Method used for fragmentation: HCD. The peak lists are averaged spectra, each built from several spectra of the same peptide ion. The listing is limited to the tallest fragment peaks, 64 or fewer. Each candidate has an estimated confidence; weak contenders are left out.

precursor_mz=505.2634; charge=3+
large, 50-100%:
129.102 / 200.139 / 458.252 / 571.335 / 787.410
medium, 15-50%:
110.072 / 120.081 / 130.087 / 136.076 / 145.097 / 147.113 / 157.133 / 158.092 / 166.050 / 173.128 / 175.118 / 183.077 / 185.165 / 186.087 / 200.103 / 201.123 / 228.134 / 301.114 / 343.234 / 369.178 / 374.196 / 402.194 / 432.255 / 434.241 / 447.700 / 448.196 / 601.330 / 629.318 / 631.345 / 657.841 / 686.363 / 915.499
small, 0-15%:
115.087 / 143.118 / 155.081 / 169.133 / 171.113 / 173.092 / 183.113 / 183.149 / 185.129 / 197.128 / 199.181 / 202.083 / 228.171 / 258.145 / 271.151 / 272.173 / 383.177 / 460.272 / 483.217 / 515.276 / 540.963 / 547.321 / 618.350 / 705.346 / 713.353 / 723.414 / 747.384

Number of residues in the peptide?
Residue count: 13.

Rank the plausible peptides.
AQNADVKTDIPRW - secure, 99%

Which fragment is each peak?
| m/z | ion |
|---|---|
| 183.077 | b2-NH3+ |
| 200.103 | b2+ |
| 301.114 | internal NAD |
| 458.252 | y3+ |
| 571.335 | y4+ |
| 657.841 | y11++ |
| 686.363 | y5+ |
| 713.353 | y12-NH3++ |
| 787.410 | y6+ |
| 915.499 | y7+ |

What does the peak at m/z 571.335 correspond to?
At m/z 571.335 the ion is y4+, which denotes the last 4 residues (IPRW), charge 1+.

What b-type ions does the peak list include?
b2.

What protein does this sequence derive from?
Chorismate synthase (aroC, P12008), residues 349 to 361.